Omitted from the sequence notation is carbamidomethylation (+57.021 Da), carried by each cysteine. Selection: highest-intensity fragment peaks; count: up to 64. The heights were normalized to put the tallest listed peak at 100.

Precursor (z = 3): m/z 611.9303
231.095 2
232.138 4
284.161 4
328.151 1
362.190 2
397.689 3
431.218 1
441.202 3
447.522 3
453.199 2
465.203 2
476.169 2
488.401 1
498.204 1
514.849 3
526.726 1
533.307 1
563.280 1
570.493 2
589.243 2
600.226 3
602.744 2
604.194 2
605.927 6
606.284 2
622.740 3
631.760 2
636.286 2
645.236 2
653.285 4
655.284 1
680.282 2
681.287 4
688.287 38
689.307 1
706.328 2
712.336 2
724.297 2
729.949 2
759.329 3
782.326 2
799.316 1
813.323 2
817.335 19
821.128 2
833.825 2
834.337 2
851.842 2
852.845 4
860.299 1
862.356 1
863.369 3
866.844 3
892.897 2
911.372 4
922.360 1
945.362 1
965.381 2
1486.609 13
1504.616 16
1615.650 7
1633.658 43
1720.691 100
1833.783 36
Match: ISEEPTHEEEYEEGR [99%]
Mods: none; Elemental formula: C76H112N20O33; Share of listed intensity explained: 77%; Source protein: Killer toxin-resistance protein 5 (KRE5, P22023); Location: 1075-1089; Neutral mass: 1832.769 Da; Order taken from the database: P5-T6, Y11-E13, G14-R15
Fragment matches: {"y2": 232.138, "int(EPT)": 328.151, "b7 2+": 397.689, "b4-H2O": 441.202, "b8-H2O 2+": 453.199, "b9 2+": 526.726, "y9 2+": 589.243, "p-H2O 3+": 605.927, "y5": 653.285, "y11 2+": 688.287, "y6": 782.326, "y13 2+": 817.335, "y14-H2O 2+": 851.842, "y7": 911.372, "y12-H2O": 1486.609, "y12": 1504.616, "y13-H2O": 1615.650, "y13": 1633.658, "y14": 1720.691, "p": 1833.783}

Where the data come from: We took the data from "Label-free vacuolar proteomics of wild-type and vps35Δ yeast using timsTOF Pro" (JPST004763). Sampled organism(s): Saccharomyces cerevisiae. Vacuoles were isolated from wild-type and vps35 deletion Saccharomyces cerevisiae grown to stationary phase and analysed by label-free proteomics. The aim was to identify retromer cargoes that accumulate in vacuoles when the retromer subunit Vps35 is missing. Proteins were digested with trypsin. Instrument | timsTOF Pro.